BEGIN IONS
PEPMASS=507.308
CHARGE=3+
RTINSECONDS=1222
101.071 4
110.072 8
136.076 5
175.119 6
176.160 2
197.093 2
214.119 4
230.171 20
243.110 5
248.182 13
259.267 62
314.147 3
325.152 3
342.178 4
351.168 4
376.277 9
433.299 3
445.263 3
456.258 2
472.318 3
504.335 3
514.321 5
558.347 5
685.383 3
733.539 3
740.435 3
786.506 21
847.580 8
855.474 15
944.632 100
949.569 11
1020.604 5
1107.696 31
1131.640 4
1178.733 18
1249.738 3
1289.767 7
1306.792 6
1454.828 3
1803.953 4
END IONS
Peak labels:
- y1 +K(tmt), 376.28
- y2 +K(tmt), 733.54
- y3 +N, 847.58
- y4 +P, 944.63
- y5 +Y, 1107.70
- y6 +A, 1178.73
- y7 +Q, 1306.79
- b2 +VN, 214.12
- b3 +Q, 342.18
- y7-NH3, 1289.77
- b2-NH3, 197.09
- b3-NH3, 325.15
- int. NQ, 243.11
- int. NQA, 314.15
- Imm-Q, 101.07
- Imm-Y, 136.08
- cleaved tag, 230.17
Proposed peptides:
1. VNQAYPNK(tmt)K(tmt) (firm)
Modified residues: a TMT 6/10/11-plex tag on K8 and a TMT 6/10/11-plex tag on K9
Calculated monoisotopic mass: 1518.8924 Da
Matched intensity: 55%
Bond coverage: 7 of 8
Source protein: Uncharacterized phosphatase PhoE (phoE, O07617)
Location: 125-133
Protein's organism: Bacillus subtilis
Precursor neutral mass: 1518.902 Da
Order not fixed by the main ion series: V1-N2

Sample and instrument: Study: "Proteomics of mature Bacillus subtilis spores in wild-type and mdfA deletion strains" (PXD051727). Source organism: Bacillus subtilis PY79. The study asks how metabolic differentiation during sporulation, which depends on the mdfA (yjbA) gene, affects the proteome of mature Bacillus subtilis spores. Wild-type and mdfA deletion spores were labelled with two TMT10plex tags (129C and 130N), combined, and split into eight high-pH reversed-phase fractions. Sample details: strain: PY79; material: mature spores; extract: high pH reversed-phase peptide fraction; fraction: 4. Proteolysis: trypsin. Spectra from Orbitrap Fusion.